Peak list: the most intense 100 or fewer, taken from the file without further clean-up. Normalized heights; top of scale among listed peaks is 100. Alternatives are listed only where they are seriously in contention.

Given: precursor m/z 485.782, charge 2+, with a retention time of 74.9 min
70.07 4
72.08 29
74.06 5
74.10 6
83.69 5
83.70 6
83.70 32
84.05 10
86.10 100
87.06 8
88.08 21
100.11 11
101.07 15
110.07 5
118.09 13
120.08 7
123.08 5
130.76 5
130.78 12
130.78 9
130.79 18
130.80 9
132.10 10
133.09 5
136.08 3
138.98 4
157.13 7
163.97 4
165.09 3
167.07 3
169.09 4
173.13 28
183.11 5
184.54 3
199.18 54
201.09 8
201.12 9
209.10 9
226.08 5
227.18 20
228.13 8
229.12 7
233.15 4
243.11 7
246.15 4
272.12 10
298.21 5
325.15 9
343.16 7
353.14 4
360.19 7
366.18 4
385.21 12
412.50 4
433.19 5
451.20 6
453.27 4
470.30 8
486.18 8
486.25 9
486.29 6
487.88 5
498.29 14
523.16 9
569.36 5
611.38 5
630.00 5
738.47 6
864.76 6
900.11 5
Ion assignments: 118.09: y1 +V, 246.15: y2 +Q, 360.19: y3 +N, 227.18: b2 +LL, 298.21: b3 +A, 498.29: b5 +EA, 611.38: b6 +L, 228.13: y2-H2O, 229.12: y2-NH3, 343.16: y3-NH3, 199.18: a2, 470.30: a5, 272.12: internal AEA, 385.21: internal LAEA, 72.08: V immonium, 84.05: E-H2O immonium, 86.10: L/I immonium, 87.06: N immonium, 101.07: Q immonium
Assignment: LLAEALNQV
Estimated confidence: almost certain, 99%
Mods: none | Molecular formula: C43H75N11O14 | Monoisotopic mass: 969.5495 Da | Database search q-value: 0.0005 | Protein match: Protein kinase C delta type (PRKCD, Q05655) | Position in protein: 286-294 | Measured neutral mass: 969.549 Da

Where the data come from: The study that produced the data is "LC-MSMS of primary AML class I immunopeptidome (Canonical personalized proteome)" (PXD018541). The sample comes from Homo sapiens. Sample conditions: material: leukemic blasts; clinical group: acute myeloid leukemia; extract: MHC class I peptides. Enzyme: none (no digestion step). Note that the instrument was Q Exactive HF.